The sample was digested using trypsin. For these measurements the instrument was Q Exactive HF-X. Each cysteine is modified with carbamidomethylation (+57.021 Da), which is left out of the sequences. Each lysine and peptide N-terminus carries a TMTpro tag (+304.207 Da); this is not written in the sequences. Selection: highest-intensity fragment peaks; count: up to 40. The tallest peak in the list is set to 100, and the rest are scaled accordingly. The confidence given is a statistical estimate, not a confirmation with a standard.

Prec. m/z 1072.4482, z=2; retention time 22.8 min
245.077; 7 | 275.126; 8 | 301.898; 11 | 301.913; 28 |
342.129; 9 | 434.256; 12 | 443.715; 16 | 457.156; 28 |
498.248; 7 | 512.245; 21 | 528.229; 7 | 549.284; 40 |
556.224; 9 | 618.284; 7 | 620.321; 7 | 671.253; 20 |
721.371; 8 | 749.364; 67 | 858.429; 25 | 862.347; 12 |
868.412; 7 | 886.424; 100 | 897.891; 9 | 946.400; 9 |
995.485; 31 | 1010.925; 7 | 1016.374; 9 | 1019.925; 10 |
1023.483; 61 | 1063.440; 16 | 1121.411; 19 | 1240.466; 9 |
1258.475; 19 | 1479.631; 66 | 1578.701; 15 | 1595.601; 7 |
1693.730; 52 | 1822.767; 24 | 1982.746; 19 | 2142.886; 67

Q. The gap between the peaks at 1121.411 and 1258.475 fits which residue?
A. The peaks are 137.064 apart, matching histidine (H) with residue mass 137.059.

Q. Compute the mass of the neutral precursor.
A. The expression (m/z − 1.00728) × 2 evaluates to 2142.882 Da.

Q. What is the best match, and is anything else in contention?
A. EDAEHHPDEDVDESES
Probability correct: 0.99

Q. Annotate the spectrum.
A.
245.077: DE internal
275.126: HH internal
342.129: PDE internal
434.256: b1
457.156: PDED internal
549.284: b2
556.224: PDEDV internal
618.284: b8²⁺
620.321: b3
671.253: PDEDVD internal
721.371: a4
749.364: b4
858.429: a5
868.412: b5-H2O
886.424: b5
946.400: b14-H2O²⁺
995.485: a6
1010.925: b15-H2O²⁺
1019.925: b15²⁺
1023.483: b6
1063.440: prec-H2O²⁺
1121.411: y10
1240.466: y11-H2O
1258.475: y11
1479.631: b10
1578.701: b11
1595.601: y14
1693.730: b12
1822.767: b13

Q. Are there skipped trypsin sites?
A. No, none.

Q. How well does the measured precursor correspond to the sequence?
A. From the calculated m/z, 1072.4466, an error of +1.5 ppm follows.

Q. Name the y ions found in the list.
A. y10, y11 and y14.